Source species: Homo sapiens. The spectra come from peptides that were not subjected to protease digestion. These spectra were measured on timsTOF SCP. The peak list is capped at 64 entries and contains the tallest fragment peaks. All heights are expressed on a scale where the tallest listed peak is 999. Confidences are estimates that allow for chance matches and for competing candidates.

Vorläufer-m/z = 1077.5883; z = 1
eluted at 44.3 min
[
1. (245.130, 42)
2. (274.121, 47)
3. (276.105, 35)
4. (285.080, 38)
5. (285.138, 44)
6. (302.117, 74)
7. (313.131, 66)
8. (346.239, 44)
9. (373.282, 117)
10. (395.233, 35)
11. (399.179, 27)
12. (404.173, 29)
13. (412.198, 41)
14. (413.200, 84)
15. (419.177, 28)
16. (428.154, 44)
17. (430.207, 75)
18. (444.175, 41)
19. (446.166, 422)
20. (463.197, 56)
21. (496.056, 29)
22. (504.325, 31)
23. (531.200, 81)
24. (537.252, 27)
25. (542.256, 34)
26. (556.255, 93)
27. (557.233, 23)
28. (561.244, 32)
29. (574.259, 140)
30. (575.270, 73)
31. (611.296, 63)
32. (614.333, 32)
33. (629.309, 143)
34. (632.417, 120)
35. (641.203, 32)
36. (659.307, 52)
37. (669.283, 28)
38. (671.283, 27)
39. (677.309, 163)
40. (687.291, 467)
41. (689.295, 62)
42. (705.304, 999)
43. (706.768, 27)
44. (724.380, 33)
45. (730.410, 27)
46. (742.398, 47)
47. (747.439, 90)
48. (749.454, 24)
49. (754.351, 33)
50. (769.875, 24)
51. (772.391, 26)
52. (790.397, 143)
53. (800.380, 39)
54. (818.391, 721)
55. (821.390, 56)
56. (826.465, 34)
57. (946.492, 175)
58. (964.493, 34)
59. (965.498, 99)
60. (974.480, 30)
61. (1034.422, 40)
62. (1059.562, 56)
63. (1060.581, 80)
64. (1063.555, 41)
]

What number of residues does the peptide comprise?
The peptide is 9 residues long.

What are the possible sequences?
1. GSWDKMLKI (0.99)

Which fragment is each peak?
705.30 (b6) | 818.39 (b7) | 687.29 (b6-H2O) | 446.17 (b4) | 946.49 (b8) | 677.31 (a6) | 790.40 (a7) | 574.26 (b5) | 632.42 (y5) | 373.28 (y3) | 556.26 (b5-H2O) | 747.44 (y6) | 1060.58 (parent-NH3) | 430.21 (internal WDK) | 302.12 (internal WD) | 575.27 (b5 M+1) | 1059.56 (parent-H2O) | 274.12 (internal SW) | 428.15 (b4-H2O) | 245.13 (internal ML) | 800.38 (b7-H2O) | 561.24 (internal WDKM) | 504.33 (y4) | 730.41 (y6-NH3) | 557.23 (b5-NH3)

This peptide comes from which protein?
Ribosome biogenesis protein WDR12 (WDR12, Q9GZL7), residues 207 to 215.

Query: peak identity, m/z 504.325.
Assignment for m/z 504.325: y4, i.e. the last 4 residues (MLKI), charge 1+.

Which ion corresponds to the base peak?
Peak m/z 705.304 -> b6: the first 6 residues (GSWDKM), charge 1+.